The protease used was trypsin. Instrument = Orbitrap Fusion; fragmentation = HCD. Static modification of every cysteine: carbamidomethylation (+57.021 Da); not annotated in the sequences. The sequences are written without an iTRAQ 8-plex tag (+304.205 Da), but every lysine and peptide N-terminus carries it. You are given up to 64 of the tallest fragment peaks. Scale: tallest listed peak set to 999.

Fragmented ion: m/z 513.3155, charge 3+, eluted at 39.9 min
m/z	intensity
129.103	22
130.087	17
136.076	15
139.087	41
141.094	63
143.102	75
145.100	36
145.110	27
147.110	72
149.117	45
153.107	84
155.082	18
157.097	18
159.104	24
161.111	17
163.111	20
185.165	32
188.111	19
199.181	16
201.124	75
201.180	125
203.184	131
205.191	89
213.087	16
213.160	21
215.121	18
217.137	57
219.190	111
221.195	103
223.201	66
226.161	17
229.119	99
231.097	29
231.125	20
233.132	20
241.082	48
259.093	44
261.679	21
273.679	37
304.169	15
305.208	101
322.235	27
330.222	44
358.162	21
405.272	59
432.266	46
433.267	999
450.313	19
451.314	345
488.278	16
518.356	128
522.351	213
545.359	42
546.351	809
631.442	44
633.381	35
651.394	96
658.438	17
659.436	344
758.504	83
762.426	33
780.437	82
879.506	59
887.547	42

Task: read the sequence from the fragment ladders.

For precursor m/z 513.3155 and charge 3+: neutral mass 1536.925 Da.

Start at 19.018 (water plus a proton) and follow the y series from the C-terminus:
y1 451.314: +432.296 = K(+304.21)
y2 522.351: +71.037 = A
y3 651.394: +129.043 = E
y4 780.437: +129.043 = E
y5 879.506: +99.069 = V
The last y ion falls 658.43 short of MH+, which corresponds to a gap that this step does not resolve

We read the b series from the N-terminus, starting from a proton (1.007):
b1 433.267: +432.260 = Q with the terminal +304.21
b2 546.351: +113.084 = L/I
b3 659.436: +113.085 = L/I
b4 758.504: +99.068 = V
b5 887.547: +129.043 = E
Subtracting water and the last b ion from MH+: 632.37 = a gap that this step does not resolve

The spectrum matches QIIVEEAK, whose calculated mass is 1536.934 Da. The mass differences alone cannot distinguish L from I.

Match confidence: very high
Marked peaks: int(IV-CO) = 185.165, int(VE-CO) = 201.124, int(IV) = 213.160, y1++ = 226.161, int(VE) = 229.119, int(EE-CO) = 231.097, int(EE-H2O) = 241.082, int(EE) = 259.093, y2++ = 261.679, a1 = 405.272, b1 = 433.267, y1 = 451.314, y6-NH3++ = 488.278, a2 = 518.356, y2 = 522.351, b2 = 546.351, a3 = 631.442, y3-H2O = 633.381, y3 = 651.394, b3 = 659.436, b4 = 758.504, y4-H2O = 762.426, y4 = 780.437, y5 = 879.506, b5 = 887.547